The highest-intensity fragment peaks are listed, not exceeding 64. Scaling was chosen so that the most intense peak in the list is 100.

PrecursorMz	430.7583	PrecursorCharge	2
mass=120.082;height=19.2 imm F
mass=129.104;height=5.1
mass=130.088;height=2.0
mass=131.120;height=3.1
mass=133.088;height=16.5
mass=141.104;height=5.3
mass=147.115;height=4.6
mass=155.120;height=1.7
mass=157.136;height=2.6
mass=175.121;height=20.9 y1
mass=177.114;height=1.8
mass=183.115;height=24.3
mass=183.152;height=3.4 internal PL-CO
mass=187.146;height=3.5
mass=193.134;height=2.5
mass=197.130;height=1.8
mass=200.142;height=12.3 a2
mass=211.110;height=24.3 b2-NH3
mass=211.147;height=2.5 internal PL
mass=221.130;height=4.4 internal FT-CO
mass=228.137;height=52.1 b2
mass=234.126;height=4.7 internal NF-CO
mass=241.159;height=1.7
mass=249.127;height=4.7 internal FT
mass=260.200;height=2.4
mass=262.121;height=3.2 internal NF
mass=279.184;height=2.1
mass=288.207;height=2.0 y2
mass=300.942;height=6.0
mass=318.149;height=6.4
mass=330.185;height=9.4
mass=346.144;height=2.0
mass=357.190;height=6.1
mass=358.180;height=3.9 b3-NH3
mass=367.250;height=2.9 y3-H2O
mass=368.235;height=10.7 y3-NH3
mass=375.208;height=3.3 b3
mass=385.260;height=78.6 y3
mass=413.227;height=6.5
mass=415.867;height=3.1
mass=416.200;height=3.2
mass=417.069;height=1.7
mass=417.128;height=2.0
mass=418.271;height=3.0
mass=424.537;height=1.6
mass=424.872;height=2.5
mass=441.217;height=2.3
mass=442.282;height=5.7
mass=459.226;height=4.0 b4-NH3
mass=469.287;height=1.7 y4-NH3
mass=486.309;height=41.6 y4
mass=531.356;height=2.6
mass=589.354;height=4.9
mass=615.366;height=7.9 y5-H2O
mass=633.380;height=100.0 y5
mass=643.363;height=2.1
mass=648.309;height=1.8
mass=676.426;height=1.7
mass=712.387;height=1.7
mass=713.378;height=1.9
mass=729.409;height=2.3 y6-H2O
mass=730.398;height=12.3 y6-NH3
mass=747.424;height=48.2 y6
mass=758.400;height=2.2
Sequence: LNFTPLR (0.99)
Backbone bonds with an ion: 6 of 6 | Neutral mass: 859.502 Da | Cleavage: one end was not made by the enzyme

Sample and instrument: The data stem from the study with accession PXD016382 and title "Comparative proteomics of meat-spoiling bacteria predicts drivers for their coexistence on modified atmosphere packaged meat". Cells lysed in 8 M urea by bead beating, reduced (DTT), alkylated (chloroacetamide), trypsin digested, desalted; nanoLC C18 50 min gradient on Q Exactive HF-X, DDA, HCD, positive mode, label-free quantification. Experimental condition: material: bacterial cells; medium: meat simulation medium; time: exponential growth phase. Digestion of the proteins employed trypsin. MS/MS on Q Exactive HF-X, fragmentation by HCD.